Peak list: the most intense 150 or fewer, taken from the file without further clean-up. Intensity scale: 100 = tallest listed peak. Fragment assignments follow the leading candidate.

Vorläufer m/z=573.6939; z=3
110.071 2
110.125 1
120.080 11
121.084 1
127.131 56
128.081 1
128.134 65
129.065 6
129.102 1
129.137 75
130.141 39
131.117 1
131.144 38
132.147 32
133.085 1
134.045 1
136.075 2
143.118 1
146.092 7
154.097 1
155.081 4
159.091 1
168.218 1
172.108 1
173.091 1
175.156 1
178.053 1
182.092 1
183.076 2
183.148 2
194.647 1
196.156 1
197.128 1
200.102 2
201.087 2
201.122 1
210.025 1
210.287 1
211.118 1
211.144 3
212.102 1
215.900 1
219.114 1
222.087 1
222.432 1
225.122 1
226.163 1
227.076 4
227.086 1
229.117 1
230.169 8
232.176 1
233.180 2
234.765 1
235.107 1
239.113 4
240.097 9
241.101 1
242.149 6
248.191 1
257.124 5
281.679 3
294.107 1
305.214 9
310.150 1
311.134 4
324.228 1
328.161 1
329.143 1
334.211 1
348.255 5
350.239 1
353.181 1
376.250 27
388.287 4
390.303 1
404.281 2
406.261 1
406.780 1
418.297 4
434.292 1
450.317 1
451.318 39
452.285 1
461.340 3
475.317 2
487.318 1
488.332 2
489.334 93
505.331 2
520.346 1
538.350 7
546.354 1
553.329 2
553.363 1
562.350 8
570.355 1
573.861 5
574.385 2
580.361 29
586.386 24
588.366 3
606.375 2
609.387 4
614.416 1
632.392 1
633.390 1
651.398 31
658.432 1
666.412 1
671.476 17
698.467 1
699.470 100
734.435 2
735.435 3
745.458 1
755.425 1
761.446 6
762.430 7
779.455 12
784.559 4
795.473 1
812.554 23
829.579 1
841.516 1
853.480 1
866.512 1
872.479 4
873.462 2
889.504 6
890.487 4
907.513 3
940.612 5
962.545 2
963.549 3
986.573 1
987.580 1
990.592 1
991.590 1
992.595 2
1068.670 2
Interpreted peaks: 451.318: y_1 +K[+304.2071]; 226.163: y_1++; 580.361: y_2 +E; 651.398: y_3 +A; 779.455: y_4 +Q; 907.513: y_5 +Q; 376.250: b_1 +[+304.2071]-A; 489.334: b_2 +L; 586.386: b_3 +P; 699.470: b_4 +L; 812.554: b_5 +I; 940.612: b_6 +Q; 1068.670: b_7 +Q; 434.292: y_1-NH3; 562.350: y_2-H2O; 281.679: y_2-H2O++; 633.390: y_3-H2O; 761.446: y_4-H2O; 762.430: y_4-NH3; 889.504: y_5-H2O; 890.487: y_5-NH3; 348.255: a_1; 461.340: a_2; 671.476: a_4; 784.559: a_5; 172.108: internal QA-CO; 173.091: internal AE-CO; 183.076: internal AE-H2O; 183.148: internal LP-CO; 200.102: internal QA; 201.087: internal AE; 211.144: internal LP; 242.149: internal IQ; 257.124: internal QQ; 311.134: internal QAE-H2O; 324.228: internal LPL; 328.161: internal QQA; 329.143: internal QAE; 452.285: internal PLIQ; 305.214: cleaved tag; 127.131: reporter ion; 128.134: reporter ion; 129.137: reporter ion; 130.141: reporter ion; 131.144: reporter ion; 132.147: reporter ion
Proposed peptide: [+304.2071]-ALPLIQQAEK[+304.2071] (0.99)
Modified residues: a TMTpro tag on the N-terminus and a TMTpro tag on K10; Molecular formula: C66[13C]14H137N15[15N]4O21; Monoisotopic mass: 1718.0588 Da; Mass error: +0.7 ppm

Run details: Enzyme used for proteolysis: trypsin. Mass spectrometer: Orbitrap Exploris 480. The peak lists were processed by MaxQuant, which moves fragments of known charge to their 1+ m/z.